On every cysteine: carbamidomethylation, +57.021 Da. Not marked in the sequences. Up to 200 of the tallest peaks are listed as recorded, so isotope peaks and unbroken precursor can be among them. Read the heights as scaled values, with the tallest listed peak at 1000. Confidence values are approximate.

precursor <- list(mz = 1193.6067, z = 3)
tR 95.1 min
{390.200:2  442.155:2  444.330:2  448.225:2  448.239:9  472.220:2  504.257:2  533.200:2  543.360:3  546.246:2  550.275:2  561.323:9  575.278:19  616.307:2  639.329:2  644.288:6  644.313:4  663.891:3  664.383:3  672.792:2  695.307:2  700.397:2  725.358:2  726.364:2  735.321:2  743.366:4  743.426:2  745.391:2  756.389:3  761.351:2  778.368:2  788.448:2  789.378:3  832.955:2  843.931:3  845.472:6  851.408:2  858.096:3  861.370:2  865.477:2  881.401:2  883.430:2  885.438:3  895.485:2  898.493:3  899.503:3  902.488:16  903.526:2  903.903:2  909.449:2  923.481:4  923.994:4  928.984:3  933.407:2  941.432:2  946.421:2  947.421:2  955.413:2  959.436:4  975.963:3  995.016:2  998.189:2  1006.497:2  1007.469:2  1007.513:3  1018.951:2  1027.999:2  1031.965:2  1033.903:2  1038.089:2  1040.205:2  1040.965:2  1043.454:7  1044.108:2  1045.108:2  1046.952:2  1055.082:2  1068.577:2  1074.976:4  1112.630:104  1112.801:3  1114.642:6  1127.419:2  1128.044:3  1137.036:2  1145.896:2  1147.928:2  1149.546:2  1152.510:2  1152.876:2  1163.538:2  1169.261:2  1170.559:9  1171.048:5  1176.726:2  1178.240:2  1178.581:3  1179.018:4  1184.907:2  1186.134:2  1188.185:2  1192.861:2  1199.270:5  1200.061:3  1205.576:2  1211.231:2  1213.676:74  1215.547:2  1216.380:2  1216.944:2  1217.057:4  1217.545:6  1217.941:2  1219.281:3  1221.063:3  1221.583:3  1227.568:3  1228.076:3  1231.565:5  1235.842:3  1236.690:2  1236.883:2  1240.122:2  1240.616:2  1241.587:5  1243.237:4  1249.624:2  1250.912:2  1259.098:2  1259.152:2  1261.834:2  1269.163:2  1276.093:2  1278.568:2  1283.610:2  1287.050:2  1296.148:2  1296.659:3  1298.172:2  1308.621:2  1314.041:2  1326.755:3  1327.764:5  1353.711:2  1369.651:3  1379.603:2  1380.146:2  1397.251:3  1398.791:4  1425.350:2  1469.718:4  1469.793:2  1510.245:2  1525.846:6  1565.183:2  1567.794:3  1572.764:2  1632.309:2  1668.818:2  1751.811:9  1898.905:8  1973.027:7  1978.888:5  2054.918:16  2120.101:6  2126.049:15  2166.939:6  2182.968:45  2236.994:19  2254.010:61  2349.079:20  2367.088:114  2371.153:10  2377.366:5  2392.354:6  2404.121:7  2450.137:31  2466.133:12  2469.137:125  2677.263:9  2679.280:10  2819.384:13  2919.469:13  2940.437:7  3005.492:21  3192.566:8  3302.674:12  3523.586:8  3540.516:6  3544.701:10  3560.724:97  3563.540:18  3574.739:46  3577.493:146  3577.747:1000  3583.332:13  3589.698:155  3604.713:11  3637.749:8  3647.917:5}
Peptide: EFLGQSVDNLHGYFQNGFQAITPIGGQVLEATK
Confidence: low
Close rivals: none found
Observed mass: 3577.798 Da
Assignments: 448.239 y4, 561.323 y5, 788.448 y7, 845.472 y8, 902.488 y9, 1112.630 y11, 1213.676 y12, 1326.755 y13, 1525.846 y15, 865.477 y17(2+), 3302.674 y31, 390.200 b3, 575.278 b5, 743.366 b7-18, 1018.951 b18-17(2+), 2349.079 b21-17, 2450.137 b22-17, 1327.764 y13 M+1

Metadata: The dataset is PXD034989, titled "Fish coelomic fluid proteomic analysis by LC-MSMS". Proteins were proteolysed with trypsin. The data come from timsTOF Pro.